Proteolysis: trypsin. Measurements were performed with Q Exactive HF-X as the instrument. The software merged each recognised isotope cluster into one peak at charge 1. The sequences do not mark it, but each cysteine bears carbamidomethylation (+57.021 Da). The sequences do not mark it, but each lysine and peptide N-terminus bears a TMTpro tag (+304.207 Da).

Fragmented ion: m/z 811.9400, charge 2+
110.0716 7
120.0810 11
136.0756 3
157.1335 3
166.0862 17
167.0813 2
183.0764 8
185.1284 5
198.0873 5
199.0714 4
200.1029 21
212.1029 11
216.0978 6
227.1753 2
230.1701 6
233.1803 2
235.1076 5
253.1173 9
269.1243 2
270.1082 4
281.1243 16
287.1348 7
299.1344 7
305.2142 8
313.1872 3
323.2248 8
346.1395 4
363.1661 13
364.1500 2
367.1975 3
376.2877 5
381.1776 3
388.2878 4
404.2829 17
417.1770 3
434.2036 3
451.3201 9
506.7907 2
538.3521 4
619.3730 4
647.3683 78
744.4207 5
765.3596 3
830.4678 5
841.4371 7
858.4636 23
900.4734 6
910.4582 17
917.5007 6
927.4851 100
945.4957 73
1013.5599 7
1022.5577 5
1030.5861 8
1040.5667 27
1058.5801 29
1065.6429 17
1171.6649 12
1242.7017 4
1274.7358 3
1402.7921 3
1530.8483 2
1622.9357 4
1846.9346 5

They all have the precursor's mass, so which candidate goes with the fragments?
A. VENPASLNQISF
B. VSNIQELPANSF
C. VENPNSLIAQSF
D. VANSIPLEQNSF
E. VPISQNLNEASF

Chosen: C (VENPNSLIAQSF). Tally of matched b and y ions: 5 for A, 3 for B, 11 for C, 3 for D and 3 for E.

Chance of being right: 99%
Peaks accounted for:
| m/z | ion |
|---|---|
| 927.4851 | b6-H2O |
| 647.3683 | b3 |
| 945.4957 | b6 |
| 1058.5801 | b7 |
| 1040.5667 | b7-H2O |
| 858.4636 | b5 |
| 200.1029 | internal AQ |
| 404.2829 | b1 |
| 166.0862 | y1 |
| 281.1243 | internal PNS-H2O |
| 363.1661 | y3-H2O |
| 1171.6649 | b8 |
| 120.0810 | immonium F |
| 212.1029 | internal NP |
| 253.1173 | y2 |
| 1030.5861 | a7 |
| 305.2142 | tag ion |
| 287.1348 | internal AQS |
| 841.4371 | b5-NH3 |
| 299.1344 | internal PNS |
| 917.5007 | a6 |
| 216.0978 | internal QS |
| 744.4207 | b4 |
| 198.0873 | internal QS-H2O |
| 830.4678 | a5 |
| 185.1284 | internal IA |
| 376.2877 | a1 |
| 235.1076 | y2-H2O |
| 1242.7017 | b9 |
| 619.3730 | a3 |
| 313.1872 | internal IAQ |
| 381.1776 | y3 |
| 434.2036 | y4-H2O |
| 157.1335 | internal IA-CO |
| 269.1243 | internal AQS-H2O |
| 364.1500 | y3-NH3 |
| 227.1753 | internal LI |